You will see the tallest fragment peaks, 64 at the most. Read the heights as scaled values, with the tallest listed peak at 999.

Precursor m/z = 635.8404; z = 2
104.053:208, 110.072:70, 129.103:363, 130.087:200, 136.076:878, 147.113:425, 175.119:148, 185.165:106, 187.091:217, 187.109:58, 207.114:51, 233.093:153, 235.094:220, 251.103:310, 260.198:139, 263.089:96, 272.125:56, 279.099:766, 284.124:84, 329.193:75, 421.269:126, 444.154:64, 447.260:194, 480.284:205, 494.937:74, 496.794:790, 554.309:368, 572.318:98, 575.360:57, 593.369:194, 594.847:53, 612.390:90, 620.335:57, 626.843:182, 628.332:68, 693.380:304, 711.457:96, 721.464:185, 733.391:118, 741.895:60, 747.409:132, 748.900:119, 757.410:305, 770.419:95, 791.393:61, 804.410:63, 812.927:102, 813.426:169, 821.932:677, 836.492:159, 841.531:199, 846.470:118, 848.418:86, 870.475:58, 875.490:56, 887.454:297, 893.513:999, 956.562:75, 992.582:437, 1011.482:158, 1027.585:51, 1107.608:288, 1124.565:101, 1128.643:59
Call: YDVGDKLGYLK
Reliability: confident
Chemical formula: C59H91N13O18 | Precursor mass error: +4.5 ppm | Matched intensity: 57% | Cleavages seen: 10 of 10 | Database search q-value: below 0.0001 | Residues the ladder does not order: none
Ions assigned:
104.053:208 [?], 110.072:70 [?], 129.103:363 [y1-H2O], 130.087:200 [y1-NH3], 136.076:878 [imm(Y)], 147.113:425 [y1], 175.119:148 [?], 185.165:106 [?], 187.091:217 [?], 187.109:58 [?], 207.114:51 [?], 233.093:153 [?], 235.094:220 [?], 251.103:310 [a2], 260.198:139 [y2], 263.089:96 [?], 272.125:56 [int. DVG], 279.099:766 [b2], 284.124:84 [?], 329.193:75 [?], 421.269:126 [?], 444.154:64 [?], 447.260:194 [y8 2+], 480.284:205 [y4], 494.937:74 [?], 496.794:790 [y9 2+], 554.309:368 [y10 2+], 572.318:98 [?], 575.360:57 [?], 593.369:194 [y5], 594.847:53 [?], 612.390:90 [?], 620.335:57 [?], 626.843:182 [?], 628.332:68 [?], 693.380:304 [?], 711.457:96 [?], 721.464:185 [y6], 733.391:118 [?], 741.895:60 [?], 747.409:132 [?], 748.900:119 [?], 757.410:305 [?], 770.419:95 [?], 791.393:61 [b7], 804.410:63 [?], 812.927:102 [?], 813.426:169 [?], 821.932:677 [?], 836.492:159 [y7], 841.531:199 [?], 846.470:118 [?], 848.418:86 [b8], 870.475:58 [?], 875.490:56 [?], 887.454:297 [?], 893.513:999 [y8], 956.562:75 [?], 992.582:437 [y9], 1011.482:158 [b9], 1027.585:51 [?], 1107.608:288 [y10], 1124.565:101 [b10], 1128.643:59 [?]

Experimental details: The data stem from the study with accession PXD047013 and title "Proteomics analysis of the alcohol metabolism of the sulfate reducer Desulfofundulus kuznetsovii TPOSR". Taxon: Desulfofundulus sp. TPOSR. Recorded for this sample: strain: TPOSR (DSM 110707); genome: GCF_011393055.1; material: cells; treatment: lactate (20 mM) as electron donor; time: mid-exponential phase. The peptides come from proteins digested with trypsin. Run on Orbitrap Exploris 480, fragmented with HCD.